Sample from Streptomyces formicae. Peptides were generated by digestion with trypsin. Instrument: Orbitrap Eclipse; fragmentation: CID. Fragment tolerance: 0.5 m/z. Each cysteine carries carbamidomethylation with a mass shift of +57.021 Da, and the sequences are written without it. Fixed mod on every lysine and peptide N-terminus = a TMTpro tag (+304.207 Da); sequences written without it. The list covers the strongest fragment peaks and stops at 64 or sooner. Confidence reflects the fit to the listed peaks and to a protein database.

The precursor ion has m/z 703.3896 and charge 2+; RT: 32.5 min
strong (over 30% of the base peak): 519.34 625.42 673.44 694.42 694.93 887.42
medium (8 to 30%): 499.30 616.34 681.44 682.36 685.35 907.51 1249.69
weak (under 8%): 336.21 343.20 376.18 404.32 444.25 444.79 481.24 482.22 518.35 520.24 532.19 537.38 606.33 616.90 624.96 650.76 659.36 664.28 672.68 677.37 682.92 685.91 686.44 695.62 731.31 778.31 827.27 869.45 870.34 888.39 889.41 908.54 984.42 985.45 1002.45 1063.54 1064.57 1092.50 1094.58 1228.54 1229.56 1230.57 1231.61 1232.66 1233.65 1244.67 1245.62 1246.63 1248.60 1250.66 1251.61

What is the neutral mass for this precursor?
Result 1404.765 Da; calc: (m/z − 1.00728) × 2.

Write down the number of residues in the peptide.
Residues: 10.

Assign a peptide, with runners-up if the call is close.
- VDSATERPAR (very high)

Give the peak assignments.
ion	m/z
precursor-H2O²⁺	694.42
b2	519.34
y8	887.42
b6	907.51
y4	499.30
b9²⁺	616.34
y8 13C	888.39
y8²⁺	444.25
b7	1063.54
y3	343.20
b9	1231.61
y9	1002.45
y8-H2O	869.45
b1	404.32
b9 13C	1232.66
b2 13C	520.24
b7 13C	1064.57
b6 13C	908.54

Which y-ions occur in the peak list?
y3, y4, y8 and y9.